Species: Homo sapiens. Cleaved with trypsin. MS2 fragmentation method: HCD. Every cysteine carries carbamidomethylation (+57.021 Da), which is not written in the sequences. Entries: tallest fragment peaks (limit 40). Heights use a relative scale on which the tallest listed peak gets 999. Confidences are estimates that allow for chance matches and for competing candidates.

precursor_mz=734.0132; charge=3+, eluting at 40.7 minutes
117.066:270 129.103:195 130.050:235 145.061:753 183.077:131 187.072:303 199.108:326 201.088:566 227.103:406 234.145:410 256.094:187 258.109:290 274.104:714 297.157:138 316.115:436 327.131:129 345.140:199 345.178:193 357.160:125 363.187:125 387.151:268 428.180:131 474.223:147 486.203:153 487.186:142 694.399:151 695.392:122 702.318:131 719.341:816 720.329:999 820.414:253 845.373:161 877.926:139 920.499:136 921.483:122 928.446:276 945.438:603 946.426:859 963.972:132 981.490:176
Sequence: SGEATDGARPQ(+0.98)ALPEPMQESK
Reliability: 80%
Other possibilities: SGEATDGARPQALPEPMQ(+0.98)ESK (prob. 20%)
The peaks do not settle the modification site.
Observed mass: 2199.018 Da
Annotated peaks for the first candidate:
- a(2), 117.066
- y(1)-H2O, 129.103
- b(2), 145.061
- internal EA-H2O, 183.077
- internal GE, 187.072
- internal PQ(+0.98)-CO, 199.108
- internal EA, 201.088
- internal PQ(+0.98), 227.103
- y(2), 234.145
- b(3)-H2O, 256.094
- internal QE, 258.109
- b(3), 274.104
- b(4)-H2O, 327.131
- b(4), 345.140
- y(3)-H2O, 345.178
- internal PMQ, 357.160
- y(3), 363.187
- b(5)-H2O, 428.180
- y(4)-NH3, 474.223
- internal EPMQ, 486.203
- y(6)-NH3, 702.318
- y(6), 719.341
- y(15)²⁺, 820.414
- b(9), 845.373
- y(16)²⁺, 877.926
- y(17)²⁺, 928.446
- y(8), 945.438
- y(18)²⁺, 963.972